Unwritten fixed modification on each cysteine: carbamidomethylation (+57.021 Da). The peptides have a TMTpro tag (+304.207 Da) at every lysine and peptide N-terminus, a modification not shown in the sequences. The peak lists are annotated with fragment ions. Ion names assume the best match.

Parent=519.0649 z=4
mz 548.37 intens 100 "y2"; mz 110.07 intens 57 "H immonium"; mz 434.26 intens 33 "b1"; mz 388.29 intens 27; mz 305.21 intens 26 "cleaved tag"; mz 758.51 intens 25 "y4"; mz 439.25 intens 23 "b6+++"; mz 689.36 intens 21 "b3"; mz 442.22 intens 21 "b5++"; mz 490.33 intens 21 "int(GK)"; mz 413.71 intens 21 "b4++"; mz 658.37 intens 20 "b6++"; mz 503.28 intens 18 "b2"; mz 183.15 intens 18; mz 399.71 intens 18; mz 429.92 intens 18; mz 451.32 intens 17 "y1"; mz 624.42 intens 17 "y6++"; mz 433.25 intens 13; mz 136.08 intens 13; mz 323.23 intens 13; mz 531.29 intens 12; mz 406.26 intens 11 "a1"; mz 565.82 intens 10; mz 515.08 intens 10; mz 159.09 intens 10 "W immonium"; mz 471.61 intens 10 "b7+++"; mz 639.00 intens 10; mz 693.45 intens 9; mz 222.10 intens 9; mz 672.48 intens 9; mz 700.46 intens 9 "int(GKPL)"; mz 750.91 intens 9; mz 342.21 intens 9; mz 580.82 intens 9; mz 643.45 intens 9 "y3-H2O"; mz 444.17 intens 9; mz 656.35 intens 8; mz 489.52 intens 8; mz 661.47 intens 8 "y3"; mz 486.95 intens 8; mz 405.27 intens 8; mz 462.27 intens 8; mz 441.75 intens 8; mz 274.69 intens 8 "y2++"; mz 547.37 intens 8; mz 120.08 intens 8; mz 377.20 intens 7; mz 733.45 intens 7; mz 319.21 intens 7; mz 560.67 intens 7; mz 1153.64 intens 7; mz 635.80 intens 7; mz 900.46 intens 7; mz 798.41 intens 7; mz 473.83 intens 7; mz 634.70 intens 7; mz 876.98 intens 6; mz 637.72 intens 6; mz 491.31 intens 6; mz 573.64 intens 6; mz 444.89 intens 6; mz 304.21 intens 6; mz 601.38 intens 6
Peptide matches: {"ES[Dehydrated]WHGKPLPK": "85%"}
Chemical formula: C79[13C]21H156N18[15N]6O22
Calculated monoisotopic mass: 2072.2353 Da
Precursor error: -2.3 ppm
Intensity explained: 55%
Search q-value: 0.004
Protein match: Transketolase (TKT, P29401)
Position in protein: 255-264

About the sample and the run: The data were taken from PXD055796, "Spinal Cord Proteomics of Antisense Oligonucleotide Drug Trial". Sampled organism(s): Homo sapiens. Sample details: run type: fraction series; material: spinal cord tissue; extract: high-pH reversed-phase peptide fraction; fraction: 23. Protease: trypsin. Instrument: Orbitrap Astral, HCD.